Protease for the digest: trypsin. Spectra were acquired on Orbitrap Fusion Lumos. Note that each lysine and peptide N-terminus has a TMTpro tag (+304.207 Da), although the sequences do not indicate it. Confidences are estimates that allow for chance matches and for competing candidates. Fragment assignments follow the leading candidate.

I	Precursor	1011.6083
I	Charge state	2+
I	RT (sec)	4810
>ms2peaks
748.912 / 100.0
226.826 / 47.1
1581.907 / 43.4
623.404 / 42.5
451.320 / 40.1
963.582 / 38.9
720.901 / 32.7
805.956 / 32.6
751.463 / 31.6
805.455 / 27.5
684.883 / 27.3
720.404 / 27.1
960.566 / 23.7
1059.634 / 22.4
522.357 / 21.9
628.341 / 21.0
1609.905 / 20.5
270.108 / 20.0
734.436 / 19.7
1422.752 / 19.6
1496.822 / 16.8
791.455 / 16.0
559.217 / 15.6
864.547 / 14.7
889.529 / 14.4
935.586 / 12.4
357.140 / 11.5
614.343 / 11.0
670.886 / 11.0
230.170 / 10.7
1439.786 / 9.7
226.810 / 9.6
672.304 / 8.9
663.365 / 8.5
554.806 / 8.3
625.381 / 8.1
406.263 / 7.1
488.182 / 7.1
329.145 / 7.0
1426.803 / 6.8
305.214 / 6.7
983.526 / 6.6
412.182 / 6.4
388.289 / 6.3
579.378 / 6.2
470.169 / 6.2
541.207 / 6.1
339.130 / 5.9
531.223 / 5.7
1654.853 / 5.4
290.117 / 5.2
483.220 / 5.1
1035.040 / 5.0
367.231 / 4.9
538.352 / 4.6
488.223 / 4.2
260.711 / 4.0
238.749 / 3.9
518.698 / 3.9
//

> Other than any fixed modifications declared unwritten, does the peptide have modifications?
Modifications to report: none.

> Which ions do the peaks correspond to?
451.320  y1
538.352  y2
625.381  y3
963.582  y7
406.263  b1
663.365  b4
889.529  b6
960.566  b7
1059.634  b8
305.214  intact tag

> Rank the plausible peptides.
1) TGAELLAVPGIASSK	secure
Further peaks fit a co-eluting peptide: TGRPTYQFLAGIPGDSMAIQTAK [z=3] - y2 522.357, y3 623.404, y4 751.463, y5 864.547, y6 935.586, y11 1422.752, b11 1496.822, b12 1609.905